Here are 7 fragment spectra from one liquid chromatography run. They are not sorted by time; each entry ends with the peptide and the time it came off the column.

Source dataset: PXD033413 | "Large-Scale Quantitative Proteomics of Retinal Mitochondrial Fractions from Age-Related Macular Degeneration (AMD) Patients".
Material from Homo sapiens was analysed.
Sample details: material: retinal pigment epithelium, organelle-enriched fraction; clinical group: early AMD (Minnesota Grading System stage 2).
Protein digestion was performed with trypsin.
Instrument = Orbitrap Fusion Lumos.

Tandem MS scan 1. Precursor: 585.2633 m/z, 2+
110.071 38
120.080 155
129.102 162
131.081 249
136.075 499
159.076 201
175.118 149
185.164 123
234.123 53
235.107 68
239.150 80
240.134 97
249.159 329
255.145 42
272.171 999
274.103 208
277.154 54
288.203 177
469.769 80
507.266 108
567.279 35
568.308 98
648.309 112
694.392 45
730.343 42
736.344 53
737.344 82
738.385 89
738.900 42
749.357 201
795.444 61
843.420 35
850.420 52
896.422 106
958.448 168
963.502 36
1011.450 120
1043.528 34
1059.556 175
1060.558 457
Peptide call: SADFTNFDPR (prob. 99%)
Interpreted peaks: [(120.080, "F immonium"), (131.081, "a2"), (159.076, "b2"), (175.118, "y1"), (255.145, "y2-NH3"), (272.171, "y2"), (274.103, "b3"), (648.309, "y5"), (749.357, "y6"), (896.422, "y7"), (1011.450, "y8")]
Elution time: 54.6 minutes

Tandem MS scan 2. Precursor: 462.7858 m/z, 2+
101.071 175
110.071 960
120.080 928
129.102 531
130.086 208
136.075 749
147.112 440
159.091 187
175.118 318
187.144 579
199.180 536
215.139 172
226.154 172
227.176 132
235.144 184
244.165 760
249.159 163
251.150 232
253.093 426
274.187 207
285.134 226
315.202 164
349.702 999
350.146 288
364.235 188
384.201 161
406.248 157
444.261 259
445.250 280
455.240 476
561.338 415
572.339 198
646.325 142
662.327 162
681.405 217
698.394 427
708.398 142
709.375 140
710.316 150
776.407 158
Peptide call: LLHFVAPK (prob. 99%)
Interpreted peaks: [(110.071, "H immonium"), (120.080, "F immonium"), (129.102, "y1-H2O"), (130.086, "y1-NH3"), (147.112, "y1"), (199.180, "a2"), (226.154, "y2-H2O"), (227.176, "b2"), (244.165, "y2"), (251.150, "int LH"), (285.134, "int HF"), (315.202, "y3"), (349.702, "y6++"), (364.235, "b3"), (384.201, "int HFV"), (406.248, "y7++"), (455.240, "int HFVA"), (561.338, "y5"), (681.405, "b6"), (698.394, "y6")]
Elution time: 42.6 minutes

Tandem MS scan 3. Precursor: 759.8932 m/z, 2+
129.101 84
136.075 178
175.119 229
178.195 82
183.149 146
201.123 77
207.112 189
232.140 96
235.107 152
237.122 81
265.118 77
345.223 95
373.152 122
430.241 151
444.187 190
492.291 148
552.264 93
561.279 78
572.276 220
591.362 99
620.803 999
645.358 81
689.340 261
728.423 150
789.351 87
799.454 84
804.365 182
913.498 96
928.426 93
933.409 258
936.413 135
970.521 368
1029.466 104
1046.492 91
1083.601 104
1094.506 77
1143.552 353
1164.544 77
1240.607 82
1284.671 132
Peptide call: AYSNLGNAHVFLGR (prob. 99%)
Interpreted peaks: [(136.075, "Y immonium"), (175.119, "y1"), (207.112, "a2"), (232.140, "y2"), (235.107, "b2"), (345.223, "y3"), (492.291, "y4"), (591.362, "y5"), (728.423, "y6"), (799.454, "y7"), (913.498, "y8"), (928.426, "b9"), (970.521, "y9"), (1083.601, "y10"), (1284.671, "y12")]
Apparently also in the isolation window: YDPPLEDGAMPSAR [z=2] - y4 430.241, y5 561.279, y7 689.340, y8 804.365, y9 933.409, y10 1046.492
Elution time: 57.1 minutes

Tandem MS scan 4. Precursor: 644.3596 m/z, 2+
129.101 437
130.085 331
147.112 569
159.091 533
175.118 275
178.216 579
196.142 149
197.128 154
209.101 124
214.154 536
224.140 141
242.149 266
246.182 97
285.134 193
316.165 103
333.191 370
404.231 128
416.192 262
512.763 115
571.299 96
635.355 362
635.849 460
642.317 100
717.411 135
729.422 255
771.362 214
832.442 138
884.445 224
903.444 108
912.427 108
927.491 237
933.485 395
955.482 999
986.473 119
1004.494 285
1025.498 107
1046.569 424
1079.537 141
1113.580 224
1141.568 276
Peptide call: QIITDKDDLVK (prob. 99%)
Interpreted peaks: [(129.101, "y1-H2O"), (130.085, "y1-NH3"), (147.112, "y1"), (214.154, "a2"), (224.140, "b2-H2O"), (242.149, "b2"), (246.182, "y2"), (512.763, "b9-H2O++"), (635.355, "precursor-H2O++"), (635.849, "precursor-NH3++"), (717.411, "y6"), (832.442, "y7"), (912.427, "b8-NH3"), (933.485, "y8"), (1046.569, "y9")]
Apparently also in the isolation window: IQERDELAWK [z=2] - y2 333.191, y3 404.231, b5 642.317, b6 771.362, b7 884.445, b8 955.482
Elution time: 36.3 minutes

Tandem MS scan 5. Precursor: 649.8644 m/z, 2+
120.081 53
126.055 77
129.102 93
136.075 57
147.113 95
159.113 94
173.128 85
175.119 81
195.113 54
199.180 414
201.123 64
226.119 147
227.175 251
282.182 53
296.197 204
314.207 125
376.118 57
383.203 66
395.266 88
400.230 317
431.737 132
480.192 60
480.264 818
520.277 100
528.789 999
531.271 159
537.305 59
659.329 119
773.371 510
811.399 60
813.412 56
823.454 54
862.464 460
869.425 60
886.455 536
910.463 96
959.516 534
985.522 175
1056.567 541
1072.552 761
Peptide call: LLSVLNQMPQR (prob. 99%)
Interpreted peaks: [(173.128, "int LS-CO"), (175.119, "y1"), (199.180, "a2"), (201.123, "int LS"), (226.119, "int PQ"), (227.175, "b2"), (296.197, "b3-H2O"), (314.207, "b3"), (383.203, "y3-NH3"), (395.266, "b4-H2O"), (400.230, "y3"), (531.271, "y4"), (659.329, "y5"), (773.371, "y6"), (869.425, "y7-NH3"), (886.455, "y7"), (985.522, "y8"), (1072.552, "y9")]
Elution time: 74.7 minutes

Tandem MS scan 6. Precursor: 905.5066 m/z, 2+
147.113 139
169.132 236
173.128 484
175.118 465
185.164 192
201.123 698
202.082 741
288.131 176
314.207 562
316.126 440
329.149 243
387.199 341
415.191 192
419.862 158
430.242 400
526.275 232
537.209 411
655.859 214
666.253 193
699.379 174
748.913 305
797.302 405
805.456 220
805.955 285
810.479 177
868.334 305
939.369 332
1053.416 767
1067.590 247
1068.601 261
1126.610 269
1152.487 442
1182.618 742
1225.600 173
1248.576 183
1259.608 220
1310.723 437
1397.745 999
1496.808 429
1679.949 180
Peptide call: TVIVSKDEQYLFLVR (prob. 99%)
Interpreted peaks: [(173.128, "a2"), (175.118, "y1"), (201.123, "b2"), (314.207, "b3"), (655.859, "y10++"), (699.379, "y11++"), (748.913, "y12++"), (805.456, "y13++"), (805.955, "y13++ isotope"), (810.479, "y6"), (1067.590, "y8"), (1068.601, "y8 isotope"), (1182.618, "y9"), (1310.723, "y10"), (1397.745, "y11"), (1496.808, "y12")]
Elution time: 94.1 minutes

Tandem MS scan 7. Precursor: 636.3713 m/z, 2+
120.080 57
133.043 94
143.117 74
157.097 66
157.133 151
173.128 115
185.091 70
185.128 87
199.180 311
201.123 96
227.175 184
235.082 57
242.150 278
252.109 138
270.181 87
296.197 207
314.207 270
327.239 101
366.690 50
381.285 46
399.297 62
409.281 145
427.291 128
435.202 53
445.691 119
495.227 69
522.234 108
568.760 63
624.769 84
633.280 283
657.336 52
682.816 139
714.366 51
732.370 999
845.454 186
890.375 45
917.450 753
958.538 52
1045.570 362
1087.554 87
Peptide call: LLSLLPLSC(cam)QK (prob. 99%)
Interpreted peaks: [(133.043, "C(cam) immonium"), (173.128, "int LS-CO"), (199.180, "a2"), (201.123, "int LS"), (227.175, "b2"), (296.197, "b3-H2O"), (314.207, "b3"), (366.690, "y6++"), (399.297, "a4"), (409.281, "b4-H2O"), (427.291, "b4"), (435.202, "y3"), (522.234, "y4"), (714.366, "y6-H2O"), (732.370, "y6"), (845.454, "y7"), (958.538, "y8"), (1045.570, "y9")]
Elution time: 106.1 minutes